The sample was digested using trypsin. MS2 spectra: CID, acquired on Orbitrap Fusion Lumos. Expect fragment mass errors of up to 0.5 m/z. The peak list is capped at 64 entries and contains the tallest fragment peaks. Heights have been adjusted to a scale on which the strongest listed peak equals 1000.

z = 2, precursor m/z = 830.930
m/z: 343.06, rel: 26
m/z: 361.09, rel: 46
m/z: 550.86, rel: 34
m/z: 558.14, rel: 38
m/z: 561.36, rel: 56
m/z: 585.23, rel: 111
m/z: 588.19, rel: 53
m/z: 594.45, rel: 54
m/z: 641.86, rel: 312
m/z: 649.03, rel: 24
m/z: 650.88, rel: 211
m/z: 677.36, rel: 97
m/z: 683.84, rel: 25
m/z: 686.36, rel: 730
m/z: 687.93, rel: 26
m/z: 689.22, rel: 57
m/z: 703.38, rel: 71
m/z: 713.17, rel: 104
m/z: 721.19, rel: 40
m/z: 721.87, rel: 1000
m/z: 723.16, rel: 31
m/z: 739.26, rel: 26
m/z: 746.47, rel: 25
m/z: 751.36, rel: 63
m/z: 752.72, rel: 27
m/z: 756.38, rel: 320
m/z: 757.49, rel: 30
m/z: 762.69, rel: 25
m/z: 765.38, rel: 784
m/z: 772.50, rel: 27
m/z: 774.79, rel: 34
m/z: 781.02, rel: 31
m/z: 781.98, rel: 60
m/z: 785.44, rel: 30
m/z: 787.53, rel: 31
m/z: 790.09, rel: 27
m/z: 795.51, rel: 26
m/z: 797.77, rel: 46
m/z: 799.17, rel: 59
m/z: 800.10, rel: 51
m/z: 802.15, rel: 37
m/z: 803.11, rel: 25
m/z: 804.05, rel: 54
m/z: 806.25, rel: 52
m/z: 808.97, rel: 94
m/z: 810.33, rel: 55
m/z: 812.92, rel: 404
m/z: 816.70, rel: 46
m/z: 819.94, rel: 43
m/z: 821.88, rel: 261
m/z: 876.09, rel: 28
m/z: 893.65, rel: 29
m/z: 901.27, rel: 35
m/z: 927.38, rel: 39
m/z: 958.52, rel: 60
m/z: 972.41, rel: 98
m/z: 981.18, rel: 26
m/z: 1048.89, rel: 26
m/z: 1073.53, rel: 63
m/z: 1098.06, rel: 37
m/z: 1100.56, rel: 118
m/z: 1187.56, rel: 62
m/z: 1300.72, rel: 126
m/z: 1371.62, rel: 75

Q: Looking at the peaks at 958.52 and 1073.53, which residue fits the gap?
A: Here the gap is 115.01, a match for aspartate (D) with its residue mass of 115.03.

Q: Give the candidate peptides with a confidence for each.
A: (tmt)-ETQDPTAQSLAASL (confidence 0.99)

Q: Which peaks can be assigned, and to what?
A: {"y4": 361.09, "y6": 561.36, "y10": 958.52, "y11": 1073.53, "b3": 588.19, "b4": 703.38, "b7": 972.41, "b8": 1100.56, "b9": 1187.56, "b10": 1300.72, "b11": 1371.62, "b4-NH3": 686.36, "a5": 772.50, "precursor-H2O²⁺": 821.88}